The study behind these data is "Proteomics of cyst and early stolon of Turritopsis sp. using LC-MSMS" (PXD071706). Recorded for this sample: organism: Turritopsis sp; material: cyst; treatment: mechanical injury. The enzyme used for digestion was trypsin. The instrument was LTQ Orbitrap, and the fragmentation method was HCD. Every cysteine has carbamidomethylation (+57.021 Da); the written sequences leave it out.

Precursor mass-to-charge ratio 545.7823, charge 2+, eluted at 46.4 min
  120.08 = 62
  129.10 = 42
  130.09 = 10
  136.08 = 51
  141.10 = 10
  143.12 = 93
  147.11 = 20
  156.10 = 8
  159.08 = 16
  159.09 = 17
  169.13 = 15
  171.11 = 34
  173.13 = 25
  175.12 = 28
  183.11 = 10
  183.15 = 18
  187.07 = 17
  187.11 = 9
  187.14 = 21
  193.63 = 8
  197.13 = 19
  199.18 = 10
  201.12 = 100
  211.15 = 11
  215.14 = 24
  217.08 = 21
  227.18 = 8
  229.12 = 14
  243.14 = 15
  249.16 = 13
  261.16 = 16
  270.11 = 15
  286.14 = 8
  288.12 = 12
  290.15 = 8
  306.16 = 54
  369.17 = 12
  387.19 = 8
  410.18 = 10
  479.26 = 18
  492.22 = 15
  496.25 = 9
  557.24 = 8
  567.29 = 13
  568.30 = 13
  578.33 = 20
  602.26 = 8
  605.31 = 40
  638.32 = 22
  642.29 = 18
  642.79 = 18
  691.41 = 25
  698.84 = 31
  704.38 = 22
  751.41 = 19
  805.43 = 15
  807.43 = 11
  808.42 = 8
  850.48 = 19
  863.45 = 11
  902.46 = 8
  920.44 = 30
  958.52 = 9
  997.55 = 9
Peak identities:
- y1 +R, 175.12
- y2 +M, 306.16
- y4 +AD, 492.22
- y5 +L, 605.31
- y6 +V, 704.38
- y7 +T, 805.43
- y8 +D, 920.44
- b2 +GI, 171.11
- b3 +D, 286.14
- b4 +T, 387.19
- b4-H2O, 369.17
- a2, 143.12
Candidate sequences:
#1 GIDTVLADMR (confident)
Modified residues: none
Calculated mass: 1089.5488 Da
Mass error: +1.1 ppm
Explained intensity: 27%
Cleavages seen: 7 of 9
Precursor neutral mass: 1089.550 Da
Order not shown by the fragments: G1-I2, A7-D8